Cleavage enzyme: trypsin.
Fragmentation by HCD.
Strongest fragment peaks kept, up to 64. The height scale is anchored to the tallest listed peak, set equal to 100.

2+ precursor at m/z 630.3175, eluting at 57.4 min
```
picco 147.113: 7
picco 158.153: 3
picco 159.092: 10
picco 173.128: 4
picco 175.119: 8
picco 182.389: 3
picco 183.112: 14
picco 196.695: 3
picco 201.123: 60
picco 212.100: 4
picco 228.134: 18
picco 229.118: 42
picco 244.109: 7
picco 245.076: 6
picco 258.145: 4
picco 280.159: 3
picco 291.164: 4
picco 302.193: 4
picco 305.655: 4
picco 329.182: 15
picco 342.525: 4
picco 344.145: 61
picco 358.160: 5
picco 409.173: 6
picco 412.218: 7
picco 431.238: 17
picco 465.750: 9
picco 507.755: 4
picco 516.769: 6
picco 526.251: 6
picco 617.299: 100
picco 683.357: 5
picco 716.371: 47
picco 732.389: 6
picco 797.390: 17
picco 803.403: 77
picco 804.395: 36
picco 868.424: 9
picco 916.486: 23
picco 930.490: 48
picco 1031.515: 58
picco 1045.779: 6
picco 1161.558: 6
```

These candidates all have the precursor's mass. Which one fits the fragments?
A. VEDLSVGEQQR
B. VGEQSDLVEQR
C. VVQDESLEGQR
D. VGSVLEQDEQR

A. A count of matched b and y ions gives 9 for A, 1 for B, 1 for C and 1 for D.

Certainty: 99%
Fragment assignments: 175.119 y1+ | 431.238 y3+ | 617.299 y5+ | 716.371 y6+ | 803.403 y7+ | 916.486 y8+ | 1031.515 y9+ | 229.118 b2+ | 344.145 b3+ | 526.251 b5-H2O+ | 201.123 a2+ | 245.076 int. ED | 358.160 int. EDL